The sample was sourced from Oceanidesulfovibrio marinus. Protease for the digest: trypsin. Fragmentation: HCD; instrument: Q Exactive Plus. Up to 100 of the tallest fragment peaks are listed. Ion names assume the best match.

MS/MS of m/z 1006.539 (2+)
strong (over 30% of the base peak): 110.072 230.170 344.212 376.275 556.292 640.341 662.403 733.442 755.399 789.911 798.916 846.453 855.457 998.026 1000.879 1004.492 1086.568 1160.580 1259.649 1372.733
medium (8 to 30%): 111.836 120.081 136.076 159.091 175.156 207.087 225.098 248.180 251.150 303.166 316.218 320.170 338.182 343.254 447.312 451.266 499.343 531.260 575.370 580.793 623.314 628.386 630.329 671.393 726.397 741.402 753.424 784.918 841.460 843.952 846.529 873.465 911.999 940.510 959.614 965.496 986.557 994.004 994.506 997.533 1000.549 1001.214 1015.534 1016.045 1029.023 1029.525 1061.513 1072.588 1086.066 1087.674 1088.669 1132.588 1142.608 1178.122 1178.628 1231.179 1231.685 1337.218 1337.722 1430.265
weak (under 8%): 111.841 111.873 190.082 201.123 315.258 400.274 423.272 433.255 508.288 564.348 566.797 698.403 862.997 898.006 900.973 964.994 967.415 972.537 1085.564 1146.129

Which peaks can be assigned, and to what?
190.082,y2
303.166,y3
640.341,y6
753.424,y7
343.254,b1
400.274,b2
499.343,b3
628.386,b4
1004.492,b7
1061.513,b8
1160.580,b9
1259.649,b10
1372.733,b11
755.399,b12^2+
798.916,b13^2+
855.457,b14^2+
911.999,b15^2+
940.510,b16^2+
623.314,y6-NH3
789.911,b13-H2O^2+
846.453,b14-H2O^2+
315.258,a1
1132.588,a9
997.533,prec-H2O^2+
998.026,prec-NH3^2+
320.170,int(IHS-H2O)
338.182,int(IHS)
451.266,int(IHSL)
110.072,Imm-H
230.170,cleaved tag

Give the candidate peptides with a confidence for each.
(tmt)-LGVETC(cam)DGVVIHSLIGN (confidence 0.99)

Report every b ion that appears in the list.
b1, b2, b3, b4, b7, b8, b9, b10, b11, b12, b13, b14, b15 and b16.

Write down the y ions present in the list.
y2, y3, y6 and y7.

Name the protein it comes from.
sulfate adenylyltransferase (sat, A0A6P1ZKR7), residues 223 to 239.